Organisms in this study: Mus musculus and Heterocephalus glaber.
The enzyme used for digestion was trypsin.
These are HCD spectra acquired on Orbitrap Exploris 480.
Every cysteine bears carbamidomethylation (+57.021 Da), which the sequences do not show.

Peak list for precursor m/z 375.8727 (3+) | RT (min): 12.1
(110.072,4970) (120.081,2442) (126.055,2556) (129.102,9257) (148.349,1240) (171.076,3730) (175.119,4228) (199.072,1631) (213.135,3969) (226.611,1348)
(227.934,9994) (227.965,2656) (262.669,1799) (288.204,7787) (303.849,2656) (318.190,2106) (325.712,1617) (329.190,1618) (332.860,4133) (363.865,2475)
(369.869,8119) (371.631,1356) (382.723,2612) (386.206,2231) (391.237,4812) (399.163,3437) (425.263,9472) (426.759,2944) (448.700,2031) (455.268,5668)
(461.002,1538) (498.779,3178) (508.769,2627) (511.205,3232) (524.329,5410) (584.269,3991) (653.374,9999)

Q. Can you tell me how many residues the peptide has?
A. It contains 10 residues.

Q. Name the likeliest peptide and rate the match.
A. {"ESGAKEVHIR": "99%"}

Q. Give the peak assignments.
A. 110.072 Imm-H; 175.119 y1; 199.072 b2-18; 213.135 y3^2; 262.669 y4^2; 288.204 y2; 303.849 y8^3; 332.860 y9^3; 369.869 prec-18^3; 382.723 y6-17^2; 386.206 GAKE internal; 391.237 y6^2; 425.263 y3; 426.759 y7^2; 455.268 y8^2; 498.779 y9^2; 524.329 y4; 584.269 b6-18; 653.374 y5